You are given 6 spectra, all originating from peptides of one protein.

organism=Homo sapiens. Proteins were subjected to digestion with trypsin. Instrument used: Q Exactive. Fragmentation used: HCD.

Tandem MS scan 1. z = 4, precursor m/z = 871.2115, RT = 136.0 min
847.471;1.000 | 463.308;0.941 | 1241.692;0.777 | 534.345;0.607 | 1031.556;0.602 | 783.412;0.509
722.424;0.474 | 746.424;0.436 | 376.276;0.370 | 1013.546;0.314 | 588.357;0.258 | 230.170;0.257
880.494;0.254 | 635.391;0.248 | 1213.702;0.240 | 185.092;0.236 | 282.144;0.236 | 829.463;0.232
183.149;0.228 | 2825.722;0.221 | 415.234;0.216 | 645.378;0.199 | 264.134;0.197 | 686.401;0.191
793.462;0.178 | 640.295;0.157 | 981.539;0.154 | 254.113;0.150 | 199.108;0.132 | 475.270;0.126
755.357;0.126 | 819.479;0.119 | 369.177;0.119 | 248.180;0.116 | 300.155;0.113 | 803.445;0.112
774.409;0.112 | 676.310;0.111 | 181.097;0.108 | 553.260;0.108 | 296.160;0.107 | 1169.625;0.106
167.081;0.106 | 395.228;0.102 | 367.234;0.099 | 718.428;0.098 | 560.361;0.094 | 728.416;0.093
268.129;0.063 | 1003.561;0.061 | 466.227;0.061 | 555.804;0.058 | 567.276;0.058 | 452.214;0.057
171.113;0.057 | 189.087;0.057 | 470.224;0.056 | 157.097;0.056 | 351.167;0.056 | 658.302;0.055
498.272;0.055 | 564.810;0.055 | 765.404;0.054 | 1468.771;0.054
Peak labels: 376.276 = y1, 463.308 = y2, 534.345 = y3, 635.391 = y4, 722.424 = y5, 793.462 = y6, 880.494 = y7, 981.539 = y8, 1169.625 = y10, 1468.771 = y13, 783.412 = y14++, 475.270 = b3, 588.357 = b4, 645.378 = b5, 746.424 = b6, 847.471 = b7, 1031.556 = b9, 1241.692 = b11, 774.409 = y14-H2O++, 728.416 = b6-H2O, 829.463 = b7-H2O, 1013.546 = b9-H2O, 560.361 = a4, 718.428 = a6, 819.479 = a7, 1003.561 = a9, 1213.702 = a11, 157.097 = internal PS-CO, 167.081 = internal PS-H2O, 171.113 = internal GL, 181.097 = internal TP-H2O, 185.092 = internal PS, 189.087 = internal TS, 199.108 = internal TP, 264.134 = internal PSP-H2O, 282.144 = internal PSP, 296.160 = internal PPT, 300.155 = internal TTP, 395.228 = internal PSPI, 230.170 = tag ion
Candidate: (+229.16)-TSGLGTTPSPIPTTSTTSPPTTSTTSASTASK(+229.16)
How sure: 99%

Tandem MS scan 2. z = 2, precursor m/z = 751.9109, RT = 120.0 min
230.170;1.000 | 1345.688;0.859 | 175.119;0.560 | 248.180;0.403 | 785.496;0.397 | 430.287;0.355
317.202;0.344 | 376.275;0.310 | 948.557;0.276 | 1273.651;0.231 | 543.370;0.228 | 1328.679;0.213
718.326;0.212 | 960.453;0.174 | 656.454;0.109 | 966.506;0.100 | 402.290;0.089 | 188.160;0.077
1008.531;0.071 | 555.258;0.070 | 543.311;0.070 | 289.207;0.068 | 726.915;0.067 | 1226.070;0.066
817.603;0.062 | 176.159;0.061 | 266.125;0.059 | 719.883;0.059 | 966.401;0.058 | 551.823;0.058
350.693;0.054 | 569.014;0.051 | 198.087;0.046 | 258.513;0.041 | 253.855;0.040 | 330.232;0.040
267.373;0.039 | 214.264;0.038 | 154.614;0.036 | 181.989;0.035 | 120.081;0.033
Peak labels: 175.119 = y1, 555.258 = y4, 718.326 = y5, 960.453 = y7, 317.202 = b1, 430.287 = b2, 543.370 = b3, 656.454 = b4, 785.496 = b5, 948.557 = b6, 543.311 = b7++, 289.207 = a1, 402.290 = a2, 266.125 = internal HQ, 230.170 = tag ion
Candidate: (+229.16)-SIILEYHQDR
How sure: 99%

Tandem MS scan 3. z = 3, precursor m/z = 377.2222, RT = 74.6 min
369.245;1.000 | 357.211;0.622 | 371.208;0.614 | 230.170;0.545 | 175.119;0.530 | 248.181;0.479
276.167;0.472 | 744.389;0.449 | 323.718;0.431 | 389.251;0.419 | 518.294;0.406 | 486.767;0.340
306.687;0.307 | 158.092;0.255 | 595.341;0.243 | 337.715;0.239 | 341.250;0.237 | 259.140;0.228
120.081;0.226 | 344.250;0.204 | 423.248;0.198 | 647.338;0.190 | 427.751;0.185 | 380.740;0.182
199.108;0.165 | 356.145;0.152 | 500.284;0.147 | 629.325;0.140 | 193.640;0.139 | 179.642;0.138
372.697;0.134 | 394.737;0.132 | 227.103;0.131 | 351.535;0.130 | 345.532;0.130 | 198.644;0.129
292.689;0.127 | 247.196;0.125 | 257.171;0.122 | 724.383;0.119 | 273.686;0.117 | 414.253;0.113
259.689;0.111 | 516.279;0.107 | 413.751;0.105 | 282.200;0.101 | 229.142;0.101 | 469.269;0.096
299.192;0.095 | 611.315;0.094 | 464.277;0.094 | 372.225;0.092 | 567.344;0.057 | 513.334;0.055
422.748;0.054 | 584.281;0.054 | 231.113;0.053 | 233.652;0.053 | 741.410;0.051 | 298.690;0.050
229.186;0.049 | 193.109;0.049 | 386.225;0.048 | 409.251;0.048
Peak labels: 175.119 = y1, 276.167 = y2, 389.251 = y3, 518.294 = y4, 647.338 = y5, 744.389 = y6, 372.697 = y6++, 193.640 = b1++, 306.687 = b3++, 741.410 = b4, 371.208 = b4++, 427.751 = b5++, 158.092 = y1-NH3, 259.140 = y2-NH3, 372.225 = y3-NH3, 500.284 = y4-H2O, 629.325 = y5-H2O, 233.652 = b2-NH3++, 595.341 = b3-NH3, 724.383 = b4-NH3, 469.269 = b6-H2O++, 199.108 = internal PE-CO, 227.103 = internal PE, 356.145 = internal PEE, 230.170 = tag ion
Candidate: (+229.16)-RPEEITR
How sure: 99%

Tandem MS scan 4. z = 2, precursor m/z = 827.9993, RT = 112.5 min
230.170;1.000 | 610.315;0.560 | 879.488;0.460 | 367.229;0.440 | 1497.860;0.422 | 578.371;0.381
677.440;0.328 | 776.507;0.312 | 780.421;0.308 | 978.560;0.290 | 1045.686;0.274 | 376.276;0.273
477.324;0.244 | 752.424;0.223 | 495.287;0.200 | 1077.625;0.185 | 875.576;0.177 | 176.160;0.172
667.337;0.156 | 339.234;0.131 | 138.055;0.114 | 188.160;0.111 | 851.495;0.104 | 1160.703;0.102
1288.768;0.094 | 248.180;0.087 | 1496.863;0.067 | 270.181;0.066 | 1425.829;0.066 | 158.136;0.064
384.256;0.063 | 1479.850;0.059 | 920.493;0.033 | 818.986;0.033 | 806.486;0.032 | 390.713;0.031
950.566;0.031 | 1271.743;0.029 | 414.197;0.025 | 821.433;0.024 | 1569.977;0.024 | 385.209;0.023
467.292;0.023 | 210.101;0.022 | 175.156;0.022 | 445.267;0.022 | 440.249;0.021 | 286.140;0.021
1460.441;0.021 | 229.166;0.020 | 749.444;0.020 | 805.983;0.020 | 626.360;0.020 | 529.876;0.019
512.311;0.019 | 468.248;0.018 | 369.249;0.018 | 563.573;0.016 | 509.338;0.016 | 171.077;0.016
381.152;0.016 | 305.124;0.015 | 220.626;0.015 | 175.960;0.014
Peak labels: 376.276 = y1, 477.324 = y2, 578.371 = y3, 677.440 = y4, 776.507 = y5, 875.576 = y6, 1045.686 = y8, 1160.703 = y9, 1288.768 = y10, 367.229 = b1, 495.287 = b2, 610.315 = b3, 667.337 = b4, 780.421 = b5, 390.713 = b5++, 879.488 = b6, 440.249 = b6++, 978.560 = b7, 1077.625 = b8, 1271.743 = y10-NH3, 339.234 = a1, 467.292 = a2, 752.424 = a5, 851.495 = a6, 950.566 = a7, 818.986 = parent-H2O++, 270.181 = internal GLV, 286.140 = internal DGL, 369.249 = internal GLVV, 385.209 = internal DGLV, 414.197 = internal QDGL, 230.170 = tag ion
Candidate: (+229.16)-HQDGLVVVTTK(+229.16)
How sure: 99%

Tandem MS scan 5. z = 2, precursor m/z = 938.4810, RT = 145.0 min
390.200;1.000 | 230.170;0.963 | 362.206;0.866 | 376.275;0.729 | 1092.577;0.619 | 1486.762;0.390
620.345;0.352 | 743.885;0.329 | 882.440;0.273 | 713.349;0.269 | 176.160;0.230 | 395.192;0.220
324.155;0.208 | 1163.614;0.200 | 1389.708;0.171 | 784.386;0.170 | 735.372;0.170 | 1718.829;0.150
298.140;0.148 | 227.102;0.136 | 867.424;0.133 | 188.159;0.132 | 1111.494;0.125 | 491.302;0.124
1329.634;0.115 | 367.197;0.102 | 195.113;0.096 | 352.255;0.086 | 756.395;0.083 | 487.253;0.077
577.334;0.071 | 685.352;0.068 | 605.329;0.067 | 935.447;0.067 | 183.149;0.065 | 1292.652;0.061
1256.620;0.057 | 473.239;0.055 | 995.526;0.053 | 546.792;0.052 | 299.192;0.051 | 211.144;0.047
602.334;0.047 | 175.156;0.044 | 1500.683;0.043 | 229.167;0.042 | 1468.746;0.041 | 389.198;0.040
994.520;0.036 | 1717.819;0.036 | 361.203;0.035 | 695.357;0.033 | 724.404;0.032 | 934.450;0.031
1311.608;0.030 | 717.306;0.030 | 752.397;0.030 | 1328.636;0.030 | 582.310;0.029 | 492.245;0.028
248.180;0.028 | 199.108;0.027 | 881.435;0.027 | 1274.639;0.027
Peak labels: 376.275 = y1, 491.302 = y2, 620.345 = y3, 735.372 = y4, 882.440 = y5, 995.526 = y6, 1092.577 = y7, 546.792 = y7++, 1163.614 = y8, 582.310 = y8++, 1292.652 = y9, 1389.708 = y10, 695.357 = y10++, 1486.762 = y11, 743.885 = y11++, 390.200 = b1, 487.253 = b2, 713.349 = b4, 784.386 = b5, 881.435 = b6, 994.520 = b7, 1256.620 = b9, 1500.683 = b11, 602.334 = y3-H2O, 1274.639 = y9-H2O, 1468.746 = y11-H2O, 362.206 = a1, 685.352 = a4, 756.395 = a5, 183.149 = internal PI-CO, 195.113 = internal PP, 199.108 = internal PE-CO, 211.144 = internal PI, 227.102 = internal PE, 298.140 = internal PEA, 324.155 = internal PPE, 395.192 = internal PPEA, 473.239 = internal PIFD, 492.245 = internal PPEAP, 605.329 = internal PPEAPI, 717.306 = internal PIFDED, 230.170 = tag ion
Candidate: (+229.16)-C(+57.02)PPEAPIFDEDK(+229.16)
How sure: 99%

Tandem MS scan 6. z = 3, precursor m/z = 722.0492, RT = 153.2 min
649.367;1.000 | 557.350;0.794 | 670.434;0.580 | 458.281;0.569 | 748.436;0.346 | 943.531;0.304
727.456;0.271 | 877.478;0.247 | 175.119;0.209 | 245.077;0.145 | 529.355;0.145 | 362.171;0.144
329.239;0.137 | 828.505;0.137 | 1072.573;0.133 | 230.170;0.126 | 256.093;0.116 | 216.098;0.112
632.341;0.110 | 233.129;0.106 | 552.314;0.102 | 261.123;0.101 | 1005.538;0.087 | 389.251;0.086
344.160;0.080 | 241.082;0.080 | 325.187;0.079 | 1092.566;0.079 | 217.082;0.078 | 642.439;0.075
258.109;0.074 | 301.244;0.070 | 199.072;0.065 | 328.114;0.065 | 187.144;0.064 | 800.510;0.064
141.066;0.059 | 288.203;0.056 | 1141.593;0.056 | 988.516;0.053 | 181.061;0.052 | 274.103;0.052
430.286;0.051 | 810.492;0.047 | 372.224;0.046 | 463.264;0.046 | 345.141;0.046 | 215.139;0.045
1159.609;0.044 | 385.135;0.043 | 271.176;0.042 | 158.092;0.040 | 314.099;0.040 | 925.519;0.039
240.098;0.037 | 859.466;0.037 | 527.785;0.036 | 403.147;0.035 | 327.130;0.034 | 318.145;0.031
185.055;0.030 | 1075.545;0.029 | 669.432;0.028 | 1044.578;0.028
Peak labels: 175.119 = y1, 288.203 = y2, 389.251 = y3, 552.314 = y4, 649.367 = y5, 325.187 = y5++, 748.436 = y6, 877.478 = y7, 1005.538 = y8, 1092.566 = y9, 329.239 = b1, 458.281 = b2, 557.350 = b3, 670.434 = b4, 727.456 = b5, 828.505 = b6, 943.531 = b7, 1072.573 = b8, 1159.609 = b9, 158.092 = y1-NH3, 271.176 = y2-NH3, 372.224 = y3-NH3, 632.341 = y5-NH3, 859.466 = y7-H2O, 988.516 = y8-NH3, 1075.545 = y9-NH3, 810.492 = b6-H2O, 925.519 = b7-H2O, 1141.593 = b9-H2O, 301.244 = a1, 430.286 = a2, 529.355 = a3, 642.439 = a4, 800.510 = a6, 1044.578 = a8, 187.144 = internal TI-CO, 199.072 = internal TD-H2O, 215.139 = internal TI, 216.098 = internal SQ, 217.082 = internal TD, 233.129 = internal PY-CO, 240.098 = internal QE-H2O, 245.077 = internal DE, 256.093 = internal GTD-H2O, 258.109 = internal QE, 261.123 = internal PY, 274.103 = internal GTD, 327.130 = internal ESQ-H2O, 344.160 = internal PYT-H2O, 345.141 = internal ESQ, 362.171 = internal PYT, 403.147 = internal GTDE, 230.170 = tag ion
Candidate: (+229.16)-VEVIGTDESQEVPYTIR
How sure: 99%

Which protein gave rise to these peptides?
Mucin-5AC (MUC5AC, P98088).